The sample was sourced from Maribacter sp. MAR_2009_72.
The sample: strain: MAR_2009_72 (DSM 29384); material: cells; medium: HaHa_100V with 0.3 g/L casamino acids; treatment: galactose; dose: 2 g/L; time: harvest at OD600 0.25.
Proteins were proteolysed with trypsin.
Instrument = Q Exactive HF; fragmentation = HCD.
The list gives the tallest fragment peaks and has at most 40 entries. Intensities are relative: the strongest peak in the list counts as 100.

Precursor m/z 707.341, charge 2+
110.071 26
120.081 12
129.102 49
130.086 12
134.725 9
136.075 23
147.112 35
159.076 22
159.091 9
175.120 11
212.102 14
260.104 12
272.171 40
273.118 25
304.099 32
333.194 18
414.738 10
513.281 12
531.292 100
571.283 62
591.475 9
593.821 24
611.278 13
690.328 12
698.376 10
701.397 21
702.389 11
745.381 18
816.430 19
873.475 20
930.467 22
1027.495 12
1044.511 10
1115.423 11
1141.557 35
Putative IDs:
  TGNPNNDGLPTWK: firm
Share of listed intensity explained: 63%; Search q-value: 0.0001; Precursor neutral mass: 1412.667 Da
Fragment matches:
ion	m/z
y4	531.292
y10^2+	571.283
y1-H2O	129.102
y10	1141.557
y1	147.112
b3	273.118
y8	930.467
b2	159.076
y6	701.397
y7	816.430
y2	333.194
int. NP	212.102
int. PNNDGL	611.278
y4-H2O	513.281
y1-NH3	130.086
y9-NH3	1027.495
y9	1044.511
Imm-W	159.091